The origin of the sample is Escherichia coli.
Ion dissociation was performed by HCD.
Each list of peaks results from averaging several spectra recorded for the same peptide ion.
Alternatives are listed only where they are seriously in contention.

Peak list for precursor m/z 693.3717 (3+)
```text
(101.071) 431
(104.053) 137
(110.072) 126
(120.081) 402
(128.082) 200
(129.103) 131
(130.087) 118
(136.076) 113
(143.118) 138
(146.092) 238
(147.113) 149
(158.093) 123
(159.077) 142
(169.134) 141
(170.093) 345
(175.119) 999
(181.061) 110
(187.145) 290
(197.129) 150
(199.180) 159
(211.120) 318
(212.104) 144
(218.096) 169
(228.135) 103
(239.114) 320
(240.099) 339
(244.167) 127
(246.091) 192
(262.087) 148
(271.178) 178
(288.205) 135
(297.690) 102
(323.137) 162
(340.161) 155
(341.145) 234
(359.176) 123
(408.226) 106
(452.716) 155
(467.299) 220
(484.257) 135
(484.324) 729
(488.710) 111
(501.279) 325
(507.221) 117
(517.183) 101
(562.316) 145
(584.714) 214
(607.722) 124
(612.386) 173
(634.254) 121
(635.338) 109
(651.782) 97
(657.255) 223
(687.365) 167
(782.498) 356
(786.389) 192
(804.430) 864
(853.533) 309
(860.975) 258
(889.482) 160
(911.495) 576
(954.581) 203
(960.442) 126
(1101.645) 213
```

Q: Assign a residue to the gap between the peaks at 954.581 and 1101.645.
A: Spacing 147.064 -> phenylalanine (F), residue mass 147.068.

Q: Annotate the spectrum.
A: y1+ = 175.119, y2+ = 288.205, y4+ = 484.324, y5+ = 612.386, y7+ = 782.498, y8+ = 853.533, y9+ = 954.581, y10+ = 1101.645, y15++ = 804.430, y16++ = 860.975, y17++ = 911.495, y1-NH3+ = 158.093, y2-NH3+ = 271.178, y4-NH3+ = 467.299, b2-H2O+ = 239.114, b2-NH3+ = 240.099, b3-H2O+ = 340.161, b3-NH3+ = 341.145, b9-NH3+ = 960.442, a1+ = 101.071, parent-H2O+++ = 687.365, int(PV-CO) = 169.134, int(PV) = 197.129, immonium F = 120.081

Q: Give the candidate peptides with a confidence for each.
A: QQTIGALQDFTAGLQPVLR and a sodium ion in place of a proton (+21.982 Da), position not fixed by the fragments
Estimated confidence: very strong

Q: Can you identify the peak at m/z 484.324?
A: m/z 484.324 is assigned as y4+, that is, the last 4 residues (PVLR), charge 1+.